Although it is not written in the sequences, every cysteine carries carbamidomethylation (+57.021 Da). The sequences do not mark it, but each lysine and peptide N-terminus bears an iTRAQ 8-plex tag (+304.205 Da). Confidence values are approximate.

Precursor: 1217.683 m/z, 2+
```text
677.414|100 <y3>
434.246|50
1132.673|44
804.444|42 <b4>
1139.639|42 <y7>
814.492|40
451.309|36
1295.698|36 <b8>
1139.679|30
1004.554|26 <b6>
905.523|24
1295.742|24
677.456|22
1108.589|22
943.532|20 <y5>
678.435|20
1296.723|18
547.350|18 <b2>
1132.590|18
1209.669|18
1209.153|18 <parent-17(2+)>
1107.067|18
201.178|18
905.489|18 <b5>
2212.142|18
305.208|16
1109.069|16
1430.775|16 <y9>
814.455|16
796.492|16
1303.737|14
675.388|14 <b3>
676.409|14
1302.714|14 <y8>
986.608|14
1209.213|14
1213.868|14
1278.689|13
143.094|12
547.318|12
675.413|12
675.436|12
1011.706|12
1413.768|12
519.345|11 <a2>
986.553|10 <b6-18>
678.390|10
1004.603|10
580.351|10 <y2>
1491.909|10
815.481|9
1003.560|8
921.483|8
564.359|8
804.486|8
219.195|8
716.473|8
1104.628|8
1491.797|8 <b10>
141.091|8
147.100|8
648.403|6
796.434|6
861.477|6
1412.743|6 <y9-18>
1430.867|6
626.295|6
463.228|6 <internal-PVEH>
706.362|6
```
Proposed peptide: ELQETVQYPVEHPEK
Reliability: confident, 99%
PTMs: only the fixed ones; Chemical formula: C95[13C]14H172N26[15N]2O34; Monoisotopic mass: 2433.3001 Da; Intensity explained: 35%; Bonds covered: 10 of 14; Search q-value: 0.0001; Residues the ladder does not order: E1-L2, P9-V10, E11-H12, E14-K15

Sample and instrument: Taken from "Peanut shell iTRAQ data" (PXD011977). The sample under study is from Arachis hypogaea. Sample details: run type: fraction series; material: shell; extract: high-pH reversed-phase peptide fraction; itraq channels: mixed treatment conditions. Cleavage enzyme: trypsin. The instrument used was TripleTOF 5600.